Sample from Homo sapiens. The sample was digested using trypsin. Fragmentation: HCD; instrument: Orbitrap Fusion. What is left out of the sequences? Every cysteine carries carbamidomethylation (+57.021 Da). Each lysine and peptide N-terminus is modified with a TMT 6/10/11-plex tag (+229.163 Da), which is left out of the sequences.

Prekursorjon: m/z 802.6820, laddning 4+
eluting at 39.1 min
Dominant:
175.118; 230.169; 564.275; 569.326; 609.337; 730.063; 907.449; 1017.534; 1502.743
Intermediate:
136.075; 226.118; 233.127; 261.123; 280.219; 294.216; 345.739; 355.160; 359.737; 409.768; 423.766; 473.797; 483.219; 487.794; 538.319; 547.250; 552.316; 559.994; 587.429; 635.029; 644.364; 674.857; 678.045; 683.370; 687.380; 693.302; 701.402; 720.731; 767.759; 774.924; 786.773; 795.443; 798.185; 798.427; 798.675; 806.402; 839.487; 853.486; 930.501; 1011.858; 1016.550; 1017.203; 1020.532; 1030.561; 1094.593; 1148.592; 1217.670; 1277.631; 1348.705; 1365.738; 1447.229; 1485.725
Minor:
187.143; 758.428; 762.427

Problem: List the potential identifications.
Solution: KMQQENMKPQEQLTLEPYER, 0.99

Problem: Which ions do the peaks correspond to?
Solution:
mz,ion
564.275,y4
230.169,tag ion
1502.743,y12
175.118,y1
907.449,y7
730.063,b12+++
569.326,b8+++
609.337,b6++
1020.532,y8
798.675,prec-NH3++++ iso1
853.486,b8++
687.380,b11+++
552.316,b5++
806.402,y6
798.427,prec-NH3++++
547.250,y4-NH3
1148.592,y9
423.766,b3++
767.759,b13+++
644.364,b10+++
1277.631,y10
674.857,b7++
487.794,b4++
233.127,internal PY-CO
226.118,internal PQ
1030.561,b11++
1094.593,b12++
359.737,b2++
355.160,internal PQE
294.216,b1++
587.429,b1
1348.705,b7
261.123,internal PY
136.075,imm(Y)
1485.725,y12-NH3
930.501,y13++
483.219,internal PQEQ
798.185,prec-H2O++++
1217.670,b6

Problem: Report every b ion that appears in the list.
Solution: b1, b2, b3, b4, b5, b6, b7, b8, b10, b11, b12 and b13.

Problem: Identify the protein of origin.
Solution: rRNA 2'-O-methyltransferase fibrillarin (FBL, P22087), residues 285 to 304.

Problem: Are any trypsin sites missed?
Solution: Uncut after K1; total 1.